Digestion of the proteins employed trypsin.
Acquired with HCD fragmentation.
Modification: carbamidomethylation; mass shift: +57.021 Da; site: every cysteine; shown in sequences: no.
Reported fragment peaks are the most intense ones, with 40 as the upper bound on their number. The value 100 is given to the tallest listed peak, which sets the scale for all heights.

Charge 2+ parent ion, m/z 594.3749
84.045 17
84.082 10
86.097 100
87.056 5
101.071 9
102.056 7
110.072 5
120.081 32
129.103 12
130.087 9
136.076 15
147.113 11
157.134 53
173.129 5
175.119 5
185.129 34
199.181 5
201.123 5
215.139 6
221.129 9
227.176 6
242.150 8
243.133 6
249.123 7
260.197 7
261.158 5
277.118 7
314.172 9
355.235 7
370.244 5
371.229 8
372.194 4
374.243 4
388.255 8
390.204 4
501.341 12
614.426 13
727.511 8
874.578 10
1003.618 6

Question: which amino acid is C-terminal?
Residue: lysine (K).

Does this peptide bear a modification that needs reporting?
Nope.

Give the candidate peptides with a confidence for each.
ALEFLLIQLK, probability 0.99

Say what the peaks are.
84.05,E-H2O immonium
84.08,K-NH3 immonium
86.10,L/I immonium
101.07,Q immonium
102.06,E immonium
120.08,F immonium
129.10,y1-H2O
130.09,y1-NH3
147.11,y1
157.13,a2
185.13,b2
199.18,internal LL-CO
215.14,internal LE-CO
227.18,internal LL
242.15,internal IQ
243.13,internal LE
249.12,internal EF-CO
260.20,y2
261.16,internal FL
277.12,internal EF
314.17,b3
355.24,internal LIQ
370.24,y3-H2O
371.23,y3-NH3
372.19,internal LEF-H2O
374.24,internal FLL
388.26,y3
390.20,internal LEF
501.34,y4
614.43,y5
727.51,y6
874.58,y7
1003.62,y8

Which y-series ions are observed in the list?
y1, y2, y3, y4, y5, y6, y7 and y8.